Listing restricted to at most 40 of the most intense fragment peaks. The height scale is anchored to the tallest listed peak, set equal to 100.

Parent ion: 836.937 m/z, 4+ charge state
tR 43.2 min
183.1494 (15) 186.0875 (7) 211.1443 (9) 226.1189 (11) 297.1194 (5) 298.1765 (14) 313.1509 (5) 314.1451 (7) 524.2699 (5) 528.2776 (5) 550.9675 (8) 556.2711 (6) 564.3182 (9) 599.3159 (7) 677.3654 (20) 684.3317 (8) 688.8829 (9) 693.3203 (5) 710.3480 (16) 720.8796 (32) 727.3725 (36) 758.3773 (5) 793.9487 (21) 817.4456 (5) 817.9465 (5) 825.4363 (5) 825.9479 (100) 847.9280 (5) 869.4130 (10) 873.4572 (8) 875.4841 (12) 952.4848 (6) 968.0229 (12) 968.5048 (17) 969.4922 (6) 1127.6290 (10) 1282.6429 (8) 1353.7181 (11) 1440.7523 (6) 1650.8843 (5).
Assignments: 1127.63 y9 | 564.32 y9^2 | 1353.72 y11 | 677.37 y11^2 | 1440.75 y12 | 720.88 y12^2 | 1650.88 y14 | 825.95 y14^2 | 550.97 y14^3 | 875.48 y15^2 | 968.02 y17^2 | 873.46 y24^3 | 599.32 b5 | 727.37 b6 | 952.48 b8 | 1282.64 b12 | 847.93 b16^2 | 688.88 y12-CH4SO^2 | 793.95 y14-CH4SO^2 | 226.12 b2-NH3 | 710.35 b6-NH3 | 183.15 internal PI-CO | 186.09 internal QG | 211.14 internal PI | 298.18 internal PIS | 313.15 internal PQS | 314.15 internal QGQ | 524.27 internal PISPE | 556.27 internal PQSSGV
Best hit: NKENLQPQSSGVQGQVPISPEPLQRPEM(+15.99)LK 0.90
Elemental formula: C143H238N42O48S; Matched intensity: 85%; Backbone bonds with an ion: 10 of 29; From protein: CUE domain-containing protein 2 (CUEDC2, Q9H467); Taxon: Homo sapiens; Measured neutral mass: 3343.719 Da

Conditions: Sampled organism(s): Homo sapiens. Proteins were subjected to digestion with trypsin. Fragmentation method: HCD.